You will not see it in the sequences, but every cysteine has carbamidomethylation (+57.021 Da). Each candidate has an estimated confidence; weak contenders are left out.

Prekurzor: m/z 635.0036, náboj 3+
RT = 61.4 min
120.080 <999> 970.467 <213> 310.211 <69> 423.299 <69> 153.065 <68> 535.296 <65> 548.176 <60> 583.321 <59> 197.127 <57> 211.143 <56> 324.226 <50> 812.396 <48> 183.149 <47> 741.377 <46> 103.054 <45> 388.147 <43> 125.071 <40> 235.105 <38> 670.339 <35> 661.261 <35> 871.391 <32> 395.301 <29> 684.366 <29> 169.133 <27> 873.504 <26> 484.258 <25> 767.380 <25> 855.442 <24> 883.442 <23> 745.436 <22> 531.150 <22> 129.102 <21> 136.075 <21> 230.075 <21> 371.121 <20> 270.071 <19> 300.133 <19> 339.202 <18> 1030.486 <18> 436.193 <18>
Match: HNIGLPLQFAAAFSFNR
Estimated probability: 90%
Modified residues: none | Molecular formula: C89H131N25O22 | Monoisotopic mass: 1901.9901 Da | Error: -0.6 ppm | Share of listed intensity explained: 55% | Backbone bonds with an ion: 7 of 16 | Neutral mass: 1901.989 Da
Fragment annotation:
- 670.34: y(5)
- 741.38: y(6)
- 812.40: y(7)
- 883.44: y(8)
- 535.30: b(5)
- 745.44: b(7)
- 873.50: b(8)
- 183.15: int. LP-CO
- 211.14: int. LP
- 324.23: int. LPL
- 339.20: int. PLQ
- 120.08: F immonium

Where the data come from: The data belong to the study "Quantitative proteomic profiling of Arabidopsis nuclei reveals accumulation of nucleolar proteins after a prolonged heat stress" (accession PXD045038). Source species: Arabidopsis thaliana. Sample conditions: strain: Col-0; material: seedling nuclei; time: 15-day-old seedlings; medium: MS medium with 1% sucrose; extract: nuclear protein extract. The protease here was trypsin. Data acquired on Q Exactive Plus.